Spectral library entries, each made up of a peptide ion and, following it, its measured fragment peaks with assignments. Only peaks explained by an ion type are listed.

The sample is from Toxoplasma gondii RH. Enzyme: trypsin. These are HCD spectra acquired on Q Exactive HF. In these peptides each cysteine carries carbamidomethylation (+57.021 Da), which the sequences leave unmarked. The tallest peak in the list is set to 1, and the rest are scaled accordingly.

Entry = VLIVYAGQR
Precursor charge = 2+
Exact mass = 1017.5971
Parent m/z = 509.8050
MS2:
72.082 0.303 "Imm-V"
84.045 0.066 "Imm-Q-NH3"
86.097 1.000 "Imm-L/I"
101.072 0.045 "Imm-Q"
112.087 0.035 "Imm-R-NH3"
136.076 0.418 "Imm-Y"
158.093 0.028 "y1-NH3+"
175.120 0.190 "y1+"
185.165 0.216 "a2+"
213.161 0.185 "b2+"
360.197 0.039 "y3+"
431.236 0.049 "y4+"
594.301 0.127 "y5+"
693.370 0.129 "y6+"
806.453 0.117 "y7+"
END
Match confidence: very strong

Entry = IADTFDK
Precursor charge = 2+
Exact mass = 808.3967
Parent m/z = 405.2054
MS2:
74.061 0.064 "Imm-T"
84.081 0.122 "Imm-K-NH3"
86.097 1.000 "Imm-L/I"
88.040 0.017 "Imm-D"
120.081 0.175 "Imm-F"
129.103 0.118 "y1-H2O+"
130.087 0.034 "y1-NH3+"
147.113 0.083 "y1+"
157.134 0.134 "a2+"
185.129 0.051 "b2+"
189.088 0.043 "DT-CO internal"
217.082 0.025 "DT internal"
244.130 0.024 "y2-H2O+"
262.140 0.113 "y2+"
288.120 0.036 "ADT internal"
364.151 0.022 "DTF internal"
409.209 0.051 "y3+"
510.256 0.054 "y4+"
625.284 0.049 "y5+"
696.318 0.089 "y6+"
END
Match confidence: very strong

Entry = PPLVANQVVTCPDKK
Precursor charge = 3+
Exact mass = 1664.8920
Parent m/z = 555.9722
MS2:
129.102 0.905 "y1-H2O+"
130.087 0.269 "y1-NH3+"
133.044 0.110 "Imm-C(cam)"
147.113 0.273 "y1+"
183.149 0.099 "PL-CO internal"
186.087 0.230 "AN internal"
211.144 0.135 "PL internal"
213.088 0.190 "PD internal"
244.130 0.123 "DK internal"
262.085 0.142 "TC internal"
275.208 0.427 "y2+"
308.196 0.159 "b3+"
310.211 0.150 "PLV internal"
341.182 0.608 "PDK internal"
373.116 0.136 "CPD internal"
407.266 0.804 "b4+"
469.278 0.160 "y4-H2O+"
478.302 0.472 "b5+"
487.287 0.768 "y4+"
501.215 0.153 "CPDK internal"
575.317 0.142 "b6-NH3+"
592.344 0.343 "b6+"
630.292 0.115 "y5-NH3+"
647.321 0.290 "y5+"
703.377 0.180 "b7-NH3+"
720.406 1.000 "b7+"
748.368 0.857 "y6+"
819.469 0.240 "b8+"
847.433 0.852 "y7+"
946.508 0.225 "y8+"
END
Match confidence: very strong